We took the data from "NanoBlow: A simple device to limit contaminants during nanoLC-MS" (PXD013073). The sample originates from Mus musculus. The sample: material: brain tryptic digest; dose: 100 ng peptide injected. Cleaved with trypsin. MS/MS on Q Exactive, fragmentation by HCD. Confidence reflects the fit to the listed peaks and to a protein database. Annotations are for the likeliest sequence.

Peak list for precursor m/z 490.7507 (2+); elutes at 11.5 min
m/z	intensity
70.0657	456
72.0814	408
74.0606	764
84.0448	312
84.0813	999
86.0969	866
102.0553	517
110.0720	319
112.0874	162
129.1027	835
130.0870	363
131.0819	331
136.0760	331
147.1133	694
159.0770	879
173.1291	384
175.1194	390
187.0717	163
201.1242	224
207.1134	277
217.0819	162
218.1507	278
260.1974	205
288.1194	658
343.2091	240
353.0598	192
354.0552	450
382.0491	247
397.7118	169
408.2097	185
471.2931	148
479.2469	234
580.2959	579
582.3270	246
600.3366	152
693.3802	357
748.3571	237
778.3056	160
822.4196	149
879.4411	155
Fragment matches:
y1 +K	147.1133
y4 +SSS	408.2097
y5 +A	479.2469
y6 +T	580.2959
y7 +I	693.3802
y8 +E	822.4196
y9 +G	879.4411
b2 +TG	159.0770
b3 +E	288.1194
y1-H2O	129.1027
y1-NH3	130.0870
a1	74.0606
a2	131.0819
int(GE)	187.0717
imm E-H2O	84.0448
imm K-NH3	84.0813
imm L/I	86.0969
imm E	102.0553
Candidate peptides:
1. TGEITASSSK: 99%
Modified residues: none
Formula: C39H69N11O18
Share of listed intensity explained: 61%
Protein: Nuclear protein localization protein 4 homolog (Nploc4, P60670)
Location: 53-62